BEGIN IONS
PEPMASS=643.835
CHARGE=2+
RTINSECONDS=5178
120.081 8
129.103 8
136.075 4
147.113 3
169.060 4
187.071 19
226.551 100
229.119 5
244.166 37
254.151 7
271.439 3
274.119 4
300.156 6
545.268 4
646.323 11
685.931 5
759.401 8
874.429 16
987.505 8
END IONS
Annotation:
y1: 147.11
y2: 244.17
y4: 545.27
y5: 646.32
y6: 759.40
y7: 874.43
y8: 987.51
b2: 187.07
b3: 300.16
y1-18: 129.10
b2-18: 169.06
int. LD: 229.12
Rank 1: EGILDLTWDPK (0.99)
Elemental formula: C59H91N13O19
Calculated monoisotopic mass: 1285.6554 Da
Matched intensity: 50%
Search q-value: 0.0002
Protein match: Trehalase (FOMPIDRAFT_121769, S8E6J1)
Observed mass: 1285.655 Da
Order not shown by the fragments: E1-G2, W8-D9

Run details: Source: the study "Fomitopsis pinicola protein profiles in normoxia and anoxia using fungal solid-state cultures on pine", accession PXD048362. The origin of the sample is Fomitopsis pinicola. Enzymatic digestion was performed using trypsin. The instrument used was Orbitrap Exploris 480.